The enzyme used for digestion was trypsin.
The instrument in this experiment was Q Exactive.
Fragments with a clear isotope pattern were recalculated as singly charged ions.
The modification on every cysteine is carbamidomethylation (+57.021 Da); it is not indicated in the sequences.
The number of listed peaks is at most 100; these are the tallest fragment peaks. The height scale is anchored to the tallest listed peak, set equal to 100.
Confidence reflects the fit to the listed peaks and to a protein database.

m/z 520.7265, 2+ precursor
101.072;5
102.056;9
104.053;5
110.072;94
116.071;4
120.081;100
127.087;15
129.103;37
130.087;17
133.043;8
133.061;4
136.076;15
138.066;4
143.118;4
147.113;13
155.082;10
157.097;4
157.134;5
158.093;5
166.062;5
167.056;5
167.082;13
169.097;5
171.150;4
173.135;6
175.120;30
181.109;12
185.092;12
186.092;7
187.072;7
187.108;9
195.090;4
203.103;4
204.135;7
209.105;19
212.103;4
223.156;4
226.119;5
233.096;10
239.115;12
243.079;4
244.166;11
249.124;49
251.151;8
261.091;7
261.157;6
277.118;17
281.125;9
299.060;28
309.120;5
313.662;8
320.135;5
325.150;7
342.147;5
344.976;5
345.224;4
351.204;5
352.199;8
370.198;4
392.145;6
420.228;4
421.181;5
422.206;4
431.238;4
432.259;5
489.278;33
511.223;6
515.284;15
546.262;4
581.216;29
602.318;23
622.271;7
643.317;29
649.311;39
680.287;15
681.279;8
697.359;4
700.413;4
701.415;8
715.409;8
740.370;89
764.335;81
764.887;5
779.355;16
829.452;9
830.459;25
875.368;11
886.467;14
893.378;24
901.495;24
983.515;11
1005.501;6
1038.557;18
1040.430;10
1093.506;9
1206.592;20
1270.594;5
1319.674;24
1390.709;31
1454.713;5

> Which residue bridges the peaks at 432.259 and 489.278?
For a gap of 57.019, the match is glycine (G), with residue mass 57.021.

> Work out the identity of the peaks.
175.12 = y1 +R, 432.26 = y4 +GTV, 489.28 = y5 +G, 649.31 = y6 +C, 764.34 = y7 +D, 893.38 = y8 +E, 277.12 = b2 +FE, 392.15 = b3 +D, 158.09 = y1-NH3, 875.37 = y8-H2O, 249.12 = a2, 102.06 = imm. E, 120.08 = imm. F, 133.04 = imm. C(cam)

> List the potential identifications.
FEDCGGTVR
How sure: 99%